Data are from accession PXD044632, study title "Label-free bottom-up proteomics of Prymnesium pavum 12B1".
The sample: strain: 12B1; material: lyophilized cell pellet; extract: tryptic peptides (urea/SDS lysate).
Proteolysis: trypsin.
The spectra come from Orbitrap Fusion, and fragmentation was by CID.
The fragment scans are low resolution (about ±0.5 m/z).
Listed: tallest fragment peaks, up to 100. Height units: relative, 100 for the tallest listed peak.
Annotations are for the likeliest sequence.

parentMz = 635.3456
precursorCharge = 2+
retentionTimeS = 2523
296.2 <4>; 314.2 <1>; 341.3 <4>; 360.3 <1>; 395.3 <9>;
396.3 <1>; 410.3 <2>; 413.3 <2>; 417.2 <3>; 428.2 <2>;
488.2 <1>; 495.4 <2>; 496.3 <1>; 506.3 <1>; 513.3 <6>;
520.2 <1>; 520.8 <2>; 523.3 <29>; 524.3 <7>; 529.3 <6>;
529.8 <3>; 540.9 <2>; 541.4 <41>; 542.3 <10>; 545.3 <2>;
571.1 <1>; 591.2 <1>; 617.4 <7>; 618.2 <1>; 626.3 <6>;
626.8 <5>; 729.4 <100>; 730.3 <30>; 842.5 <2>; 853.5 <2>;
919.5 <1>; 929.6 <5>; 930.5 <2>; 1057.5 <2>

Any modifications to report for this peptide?
Modifications to report: none.

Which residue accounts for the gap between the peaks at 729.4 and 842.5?
The gap comes to 113.1. The residue that fits is leucine or isoleucine (L/I), residue mass 113.1.

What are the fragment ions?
{"417.2": "y4", "545.3": "y6", "729.4": "y8", "842.5": "y9", "929.6": "y10", "1057.5": "y11", "529.3": "y11^2", "341.3": "b3", "428.2": "b4", "541.4": "b5", "853.5": "b9", "410.3": "b4-H2O", "523.3": "b5-H2O", "513.3": "a5", "626.3": "precursor-H2O^2", "542.3": "b5 iso1", "730.3": "y8 iso1", "930.5": "y10 iso1"}

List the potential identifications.
LVQSLPSGAGGQR
Estimated confidence: near certain
Next best: none

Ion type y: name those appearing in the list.
y4, y6, y8, y9, y10 and y11.

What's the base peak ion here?
The peak at m/z 729.4 is y8: the last 8 residues (PSGAGGQR), charge 1+.